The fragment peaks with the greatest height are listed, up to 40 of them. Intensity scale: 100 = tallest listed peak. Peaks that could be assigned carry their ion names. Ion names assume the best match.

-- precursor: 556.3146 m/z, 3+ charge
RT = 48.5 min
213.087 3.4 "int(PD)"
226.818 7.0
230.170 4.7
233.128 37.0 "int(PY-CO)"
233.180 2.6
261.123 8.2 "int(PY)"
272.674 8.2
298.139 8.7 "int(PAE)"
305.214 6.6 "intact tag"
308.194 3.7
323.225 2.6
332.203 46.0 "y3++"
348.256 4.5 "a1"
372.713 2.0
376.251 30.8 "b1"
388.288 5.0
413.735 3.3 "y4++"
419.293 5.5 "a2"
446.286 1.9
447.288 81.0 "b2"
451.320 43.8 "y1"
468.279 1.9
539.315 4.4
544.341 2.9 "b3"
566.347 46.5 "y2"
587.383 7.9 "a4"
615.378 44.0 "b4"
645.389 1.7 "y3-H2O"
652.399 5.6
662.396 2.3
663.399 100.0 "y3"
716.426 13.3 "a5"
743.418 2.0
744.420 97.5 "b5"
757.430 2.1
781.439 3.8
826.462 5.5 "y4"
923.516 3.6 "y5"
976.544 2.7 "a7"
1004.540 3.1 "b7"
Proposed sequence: [+304.2071]-AAPAEPYPDK[+304.2071]
Estimated probability: 99%
Not ruled out: none
Mods: a TMTpro tag on the N-terminus and a TMTpro tag on K10; Chemical formula: C64[13C]14H121N13[15N]4O22; Cleavages seen: 9 of 9; Protein: beta-lactamase (Bd3212, Q6MIE8); Protein positions: 41-50; Neutral mass: 1665.922 Da

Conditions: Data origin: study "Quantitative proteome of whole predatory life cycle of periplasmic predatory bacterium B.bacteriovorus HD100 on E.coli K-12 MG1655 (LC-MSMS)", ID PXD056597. The sample comes from Bdellovibrio bacteriovorus HD100. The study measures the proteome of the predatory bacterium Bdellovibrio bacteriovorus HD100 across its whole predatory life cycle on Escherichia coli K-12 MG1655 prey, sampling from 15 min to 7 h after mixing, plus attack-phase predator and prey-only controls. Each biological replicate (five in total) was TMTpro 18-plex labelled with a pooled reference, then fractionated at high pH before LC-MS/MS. Experimental condition: strain: HD100 and K-12 MG1655; material: cell pellet; genotype: wild type; medium: Ca/HEPES buffer. Enzyme used for proteolysis: trypsin. Measurements were performed with Orbitrap Fusion Lumos as the instrument.